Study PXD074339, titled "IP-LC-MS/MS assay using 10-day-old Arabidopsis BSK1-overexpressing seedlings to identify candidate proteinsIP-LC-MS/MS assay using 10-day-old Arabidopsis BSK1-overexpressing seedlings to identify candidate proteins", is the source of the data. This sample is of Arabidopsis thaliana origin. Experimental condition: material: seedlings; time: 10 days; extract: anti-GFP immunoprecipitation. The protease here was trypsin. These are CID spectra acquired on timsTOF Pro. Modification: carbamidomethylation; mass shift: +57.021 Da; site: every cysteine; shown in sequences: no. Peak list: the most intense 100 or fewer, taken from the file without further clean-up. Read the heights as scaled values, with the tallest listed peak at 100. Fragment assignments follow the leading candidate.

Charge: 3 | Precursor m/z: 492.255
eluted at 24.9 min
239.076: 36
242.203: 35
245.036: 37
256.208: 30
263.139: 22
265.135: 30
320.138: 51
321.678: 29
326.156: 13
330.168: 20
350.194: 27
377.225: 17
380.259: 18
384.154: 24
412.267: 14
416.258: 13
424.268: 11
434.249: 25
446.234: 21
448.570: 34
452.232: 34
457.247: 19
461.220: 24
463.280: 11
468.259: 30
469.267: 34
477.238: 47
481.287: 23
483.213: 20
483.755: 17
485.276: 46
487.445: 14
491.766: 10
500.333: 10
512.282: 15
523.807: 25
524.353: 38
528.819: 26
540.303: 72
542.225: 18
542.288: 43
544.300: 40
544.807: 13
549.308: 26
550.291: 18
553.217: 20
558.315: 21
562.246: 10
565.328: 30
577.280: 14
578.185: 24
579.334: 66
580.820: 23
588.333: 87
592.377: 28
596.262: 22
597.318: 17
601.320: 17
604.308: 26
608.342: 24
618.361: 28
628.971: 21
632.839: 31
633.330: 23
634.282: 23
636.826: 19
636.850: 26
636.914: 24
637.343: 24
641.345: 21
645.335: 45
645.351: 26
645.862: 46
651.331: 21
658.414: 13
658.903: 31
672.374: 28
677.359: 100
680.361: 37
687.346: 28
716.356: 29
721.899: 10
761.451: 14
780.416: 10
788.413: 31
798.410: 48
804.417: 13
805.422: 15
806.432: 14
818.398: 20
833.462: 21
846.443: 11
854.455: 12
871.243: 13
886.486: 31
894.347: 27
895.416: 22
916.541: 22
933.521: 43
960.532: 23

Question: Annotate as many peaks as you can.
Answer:
469.267,y3+
540.303,y4+
677.359,y5+
805.422,y6+
933.521,y7+
523.807,y8++
588.333,y9++
645.335,y10++
798.410,b8+
577.280,b11++
452.232,y3-NH3+
636.826,y10-NH3++
780.416,b8-H2O+
806.432,y6+ isotope

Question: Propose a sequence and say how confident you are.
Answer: GGANEIKQHAFFR
Assignment confidence: 0.99

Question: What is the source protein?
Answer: Phototropin-2 (PHOT2, P93025), residues 853 to 865 (shared; other genes: 1).